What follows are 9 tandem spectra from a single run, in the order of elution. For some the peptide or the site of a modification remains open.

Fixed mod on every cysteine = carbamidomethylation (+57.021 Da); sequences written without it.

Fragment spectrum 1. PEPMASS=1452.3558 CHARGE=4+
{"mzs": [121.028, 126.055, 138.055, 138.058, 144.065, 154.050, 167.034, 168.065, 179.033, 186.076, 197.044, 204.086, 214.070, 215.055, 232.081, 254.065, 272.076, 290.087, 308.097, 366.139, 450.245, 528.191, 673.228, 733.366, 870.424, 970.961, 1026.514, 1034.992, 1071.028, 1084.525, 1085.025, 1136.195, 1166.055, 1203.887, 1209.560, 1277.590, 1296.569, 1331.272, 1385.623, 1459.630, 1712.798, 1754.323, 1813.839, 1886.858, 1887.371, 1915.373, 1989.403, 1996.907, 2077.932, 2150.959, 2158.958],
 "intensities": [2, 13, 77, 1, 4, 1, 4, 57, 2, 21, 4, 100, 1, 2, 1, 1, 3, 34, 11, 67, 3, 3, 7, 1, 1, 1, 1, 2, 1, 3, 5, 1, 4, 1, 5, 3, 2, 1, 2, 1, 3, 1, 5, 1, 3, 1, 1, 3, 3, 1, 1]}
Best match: IYTFHAHGVTYTKEYEGAVYPDN(+2382.82)TTDFQR - very likely, 90%
Formula: C246H365N45O116 | Intensity explained: 86% | Species: Mus musculus | Order taken from the database: I1-A6, G8-V9, T10-E16, G17-A18, P21-D26, F27-R29
Peak assignments: 450.245 [y3], 1277.590 [y22++], 733.366 [b6], 870.424 [b7], 1026.514 [b9], 970.961 [b16++], 1034.992 [b18++], 1084.525 [b19++], 1166.055 [b20++], 138.055 [HexNAc fragment oxonium], 144.065 [HexNAc fragment oxonium], 168.065 [HexNAc-2H2O oxonium], 186.076 [HexNAc-H2O oxonium], 204.086 [HexNAc oxonium], 290.087 [NeuGc-H2O oxonium], 308.097 [NeuGc oxonium], 366.139 [HexHexNAc oxonium], 528.191 [Hex2HexNAc oxonium], 1209.560 [Y1+++], 1331.272 [Y3+++], 1813.839 [Y1++], 1886.858 [Y1+Fuc++], 1915.373 [Y2++], 1085.025 [b19++ isotope], 1887.371 [Y1+Fuc++ isotope]

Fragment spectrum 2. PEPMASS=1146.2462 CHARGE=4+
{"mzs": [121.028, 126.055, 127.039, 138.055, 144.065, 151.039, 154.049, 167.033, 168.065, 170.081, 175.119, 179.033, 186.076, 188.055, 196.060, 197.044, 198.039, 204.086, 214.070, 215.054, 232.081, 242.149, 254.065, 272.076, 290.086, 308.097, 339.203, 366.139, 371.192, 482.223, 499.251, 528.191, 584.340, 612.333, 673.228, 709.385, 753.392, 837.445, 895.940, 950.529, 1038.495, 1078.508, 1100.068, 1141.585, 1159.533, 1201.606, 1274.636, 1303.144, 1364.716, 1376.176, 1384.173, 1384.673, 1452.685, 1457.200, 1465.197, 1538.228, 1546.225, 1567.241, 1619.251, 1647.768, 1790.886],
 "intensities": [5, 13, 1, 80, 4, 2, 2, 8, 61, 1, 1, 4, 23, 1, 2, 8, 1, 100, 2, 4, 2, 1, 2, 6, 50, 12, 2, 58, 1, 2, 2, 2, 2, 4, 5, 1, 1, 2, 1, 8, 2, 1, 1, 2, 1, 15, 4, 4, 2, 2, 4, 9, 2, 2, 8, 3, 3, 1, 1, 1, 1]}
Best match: LQEGALPQLPPGYPPHSGAN(+2382.82)R - very likely, 90%
Formula: C188H297N35O96 | Intensity explained: 84% | Species: Mus musculus | Order taken from the database: L1-Q2, G4-A5, P10-Y13, P14-N20
Peak assignments: 175.119 [y1], 242.149 [b2], 371.192 [b3], 499.251 [b5], 612.333 [b6], 709.385 [b7], 837.445 [b8], 950.529 [b9], 1364.716 [b13], 482.223 [b5-NH3], 584.340 [a6], 138.055 [HexNAc fragment oxonium], 144.065 [HexNAc fragment oxonium], 168.065 [HexNAc-2H2O oxonium], 186.076 [HexNAc-H2O oxonium], 204.086 [HexNAc oxonium], 290.086 [NeuGc-H2O oxonium], 308.097 [NeuGc oxonium], 366.139 [HexHexNAc oxonium], 528.191 [Hex2HexNAc oxonium], 1100.068 [Y0++], 1201.606 [Y1++], 1274.636 [Y1+Fuc++], 1303.144 [Y2++], 1376.176 [Y2+Fuc++], 1384.173 [Y3++], 1465.197 [Y4++], 1546.225 [Y5++], 339.203 [internal-LPQ], 1384.673 [Y3++ isotope]

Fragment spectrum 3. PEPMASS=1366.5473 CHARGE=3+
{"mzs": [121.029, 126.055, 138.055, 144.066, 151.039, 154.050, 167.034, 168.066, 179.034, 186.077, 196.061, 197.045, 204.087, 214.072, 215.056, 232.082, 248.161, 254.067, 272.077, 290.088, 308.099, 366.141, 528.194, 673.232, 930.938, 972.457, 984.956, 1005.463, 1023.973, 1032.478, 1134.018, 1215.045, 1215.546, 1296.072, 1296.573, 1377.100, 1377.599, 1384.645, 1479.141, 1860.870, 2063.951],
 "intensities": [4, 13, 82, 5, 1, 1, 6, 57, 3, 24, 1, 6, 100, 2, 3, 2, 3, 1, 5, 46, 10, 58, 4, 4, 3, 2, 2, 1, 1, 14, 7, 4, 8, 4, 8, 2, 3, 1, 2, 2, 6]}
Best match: not identified

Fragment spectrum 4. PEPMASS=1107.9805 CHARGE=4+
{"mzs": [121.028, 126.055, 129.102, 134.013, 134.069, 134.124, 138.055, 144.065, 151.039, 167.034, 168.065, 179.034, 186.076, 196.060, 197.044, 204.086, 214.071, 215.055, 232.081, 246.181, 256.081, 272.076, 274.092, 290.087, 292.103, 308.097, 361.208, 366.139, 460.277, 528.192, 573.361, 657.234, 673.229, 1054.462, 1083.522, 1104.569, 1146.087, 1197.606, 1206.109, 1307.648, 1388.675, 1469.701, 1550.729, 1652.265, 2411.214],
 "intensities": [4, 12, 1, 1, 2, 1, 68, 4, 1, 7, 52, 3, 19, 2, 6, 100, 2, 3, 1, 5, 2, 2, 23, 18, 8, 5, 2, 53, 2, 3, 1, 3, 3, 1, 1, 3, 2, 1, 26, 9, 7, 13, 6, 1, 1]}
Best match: IN(+2220.77)VSYTGERPSSNMVIVDVK - very likely, 90%
Formula: C179H294N32O94S | Intensity explained: 88% | Species: Mus musculus | Order taken from the database: I1-V15, V19-K20
Peak assignments: 246.181 [y2], 361.208 [y3], 460.277 [y4], 573.361 [y5], 129.102 [y1-H2O], 138.055 [HexNAc fragment oxonium], 144.065 [HexNAc fragment oxonium], 168.065 [HexNAc-2H2O oxonium], 186.076 [HexNAc-H2O oxonium], 204.086 [HexNAc oxonium], 274.092 [NeuAc-H2O oxonium], 290.087 [NeuGc-H2O oxonium], 292.103 [NeuAc oxonium], 308.097 [NeuGc oxonium], 366.139 [HexHexNAc oxonium], 528.192 [Hex2HexNAc oxonium], 657.234 [HexHexNAcNeuAc oxonium], 1104.569 [Y0++], 1206.109 [Y1++], 1307.648 [Y2++], 1388.675 [Y3++], 1469.701 [Y4++], 1550.729 [Y5++], 2411.214 [Y1]

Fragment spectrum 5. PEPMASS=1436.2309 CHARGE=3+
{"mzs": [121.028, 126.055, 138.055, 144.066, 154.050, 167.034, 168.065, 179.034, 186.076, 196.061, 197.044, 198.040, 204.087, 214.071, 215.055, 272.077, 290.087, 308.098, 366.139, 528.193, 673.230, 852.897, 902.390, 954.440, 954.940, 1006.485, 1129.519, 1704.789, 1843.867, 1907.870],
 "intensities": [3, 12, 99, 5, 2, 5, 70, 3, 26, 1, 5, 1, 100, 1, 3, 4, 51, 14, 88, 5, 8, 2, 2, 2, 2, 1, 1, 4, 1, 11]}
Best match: no peptide assigned

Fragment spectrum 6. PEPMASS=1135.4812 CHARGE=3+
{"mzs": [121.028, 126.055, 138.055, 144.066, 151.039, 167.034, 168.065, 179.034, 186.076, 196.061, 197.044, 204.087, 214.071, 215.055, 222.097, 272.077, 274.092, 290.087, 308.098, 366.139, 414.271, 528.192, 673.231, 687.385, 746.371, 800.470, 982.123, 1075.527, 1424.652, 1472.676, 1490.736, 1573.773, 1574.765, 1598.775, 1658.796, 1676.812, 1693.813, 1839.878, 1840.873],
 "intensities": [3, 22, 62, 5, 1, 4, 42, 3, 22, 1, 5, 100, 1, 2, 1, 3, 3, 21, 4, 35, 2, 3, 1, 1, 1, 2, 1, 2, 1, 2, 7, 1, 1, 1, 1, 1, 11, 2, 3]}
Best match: N(+1913.68)STLCDLCIGPLK - very likely, 90%
Formula: C135H226N22O74S2 | Intensity explained: 84% | Order taken from the database: N1-L4, C5-D6, C8-I9, G10-K13
Peak assignments: 414.271 [y4], 687.385 [y6], 800.470 [y7], 1075.527 [y9], 138.055 [HexNAc fragment oxonium], 144.066 [HexNAc fragment oxonium], 168.065 [HexNAc-2H2O oxonium], 186.076 [HexNAc-H2O oxonium], 204.087 [HexNAc oxonium], 290.087 [NeuGc-H2O oxonium], 308.098 [NeuGc oxonium], 366.139 [HexHexNAc oxonium], 528.192 [Hex2HexNAc oxonium], 1490.736 [Y0], 1693.813 [Y1], 1839.878 [Y1+Fuc], 1840.873 [Y1+Fuc isotope]

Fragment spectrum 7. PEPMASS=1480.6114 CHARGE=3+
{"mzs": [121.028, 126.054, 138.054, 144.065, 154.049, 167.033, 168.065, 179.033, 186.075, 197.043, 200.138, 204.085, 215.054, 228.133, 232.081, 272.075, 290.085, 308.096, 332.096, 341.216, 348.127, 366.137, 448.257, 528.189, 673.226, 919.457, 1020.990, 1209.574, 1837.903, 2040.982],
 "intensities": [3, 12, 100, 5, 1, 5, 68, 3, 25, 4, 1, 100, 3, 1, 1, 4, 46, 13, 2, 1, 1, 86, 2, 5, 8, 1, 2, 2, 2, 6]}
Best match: NLINDYVSN(+2601.89)QTQGMIK - very likely, 90%
Formula: C176H287N29O100S | Intensity explained: 91% | Species: Mus musculus | Order taken from the database: N1-L2, N4-S8, N9-Q12, G13-K16
Peak assignments: 448.257 [y4], 228.133 [b2], 341.216 [b3], 919.457 [b8], 200.138 [a2], 138.054 [HexNAc fragment oxonium], 144.065 [HexNAc fragment oxonium], 168.065 [HexNAc-2H2O oxonium], 186.075 [HexNAc-H2O oxonium], 204.085 [HexNAc oxonium], 290.085 [NeuGc-H2O oxonium], 308.096 [NeuGc oxonium], 366.137 [HexHexNAc oxonium], 528.189 [Hex2HexNAc oxonium], 1020.990 [Y1++], 1837.903 [Y0], 2040.982 [Y1]

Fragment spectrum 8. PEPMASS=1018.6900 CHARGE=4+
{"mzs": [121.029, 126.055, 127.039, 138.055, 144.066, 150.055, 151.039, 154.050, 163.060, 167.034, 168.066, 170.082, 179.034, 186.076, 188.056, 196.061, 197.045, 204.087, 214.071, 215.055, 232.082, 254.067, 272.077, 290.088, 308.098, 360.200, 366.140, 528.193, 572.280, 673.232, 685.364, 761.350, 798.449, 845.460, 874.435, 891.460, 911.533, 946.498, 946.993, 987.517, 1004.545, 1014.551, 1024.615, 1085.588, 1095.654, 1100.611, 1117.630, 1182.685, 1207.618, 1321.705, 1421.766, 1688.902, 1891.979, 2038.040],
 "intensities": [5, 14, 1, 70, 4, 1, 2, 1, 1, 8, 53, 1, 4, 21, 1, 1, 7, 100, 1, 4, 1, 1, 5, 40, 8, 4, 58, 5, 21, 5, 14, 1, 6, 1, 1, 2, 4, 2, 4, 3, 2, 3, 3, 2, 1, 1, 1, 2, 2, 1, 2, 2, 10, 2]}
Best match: YTGN(+2382.82)ASALLILPDQGR - very likely, 90%
Formula: C164H267N27O91 | Intensity explained: 85% | Species: Mus musculus | Order taken from the database: Y1-A5, P12-D13, Q14-R16
Peak assignments: 360.200 [y3], 572.280 [y5], 685.364 [y6], 798.449 [y7], 911.533 [y8], 1024.615 [y9], 1095.654 [y10], 1182.685 [y11], 891.460 [b9], 1004.545 [b10], 1117.630 [b11], 761.350 [b8-NH3], 874.435 [b9-NH3], 987.517 [b10-NH3], 1100.611 [b11-NH3], 138.055 [HexNAc fragment oxonium], 144.066 [HexNAc fragment oxonium], 168.066 [HexNAc-2H2O oxonium], 186.076 [HexNAc-H2O oxonium], 204.087 [HexNAc oxonium], 290.088 [NeuGc-H2O oxonium], 308.098 [NeuGc oxonium], 366.140 [HexHexNAc oxonium], 528.193 [Hex2HexNAc oxonium], 946.498 [Y1++], 1688.902 [Y0], 1891.979 [Y1], 2038.040 [Y1+Fuc], 946.993 [Y1++ isotope]

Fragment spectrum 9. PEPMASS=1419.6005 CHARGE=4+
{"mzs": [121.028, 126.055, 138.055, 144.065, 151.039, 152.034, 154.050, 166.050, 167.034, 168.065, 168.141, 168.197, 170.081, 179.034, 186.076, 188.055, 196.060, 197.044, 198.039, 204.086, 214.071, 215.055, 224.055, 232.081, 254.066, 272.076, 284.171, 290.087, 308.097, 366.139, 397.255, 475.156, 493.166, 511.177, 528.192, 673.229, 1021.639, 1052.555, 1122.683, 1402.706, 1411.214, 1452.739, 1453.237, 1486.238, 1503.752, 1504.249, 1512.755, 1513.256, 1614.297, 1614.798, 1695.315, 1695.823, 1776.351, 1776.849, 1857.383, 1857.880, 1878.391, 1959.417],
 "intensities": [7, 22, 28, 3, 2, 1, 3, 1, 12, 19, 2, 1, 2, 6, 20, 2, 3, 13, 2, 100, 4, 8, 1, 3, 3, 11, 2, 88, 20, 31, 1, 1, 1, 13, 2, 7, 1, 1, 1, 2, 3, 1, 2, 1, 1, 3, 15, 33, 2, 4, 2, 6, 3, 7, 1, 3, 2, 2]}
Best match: unknown

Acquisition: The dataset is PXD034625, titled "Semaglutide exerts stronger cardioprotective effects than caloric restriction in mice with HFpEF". In terms of species, the sample is from Mus musculus. The sample: material: blood plasma. The protein sample was treated with trypsin for digestion. The technique used to fragment the peptides was HCD.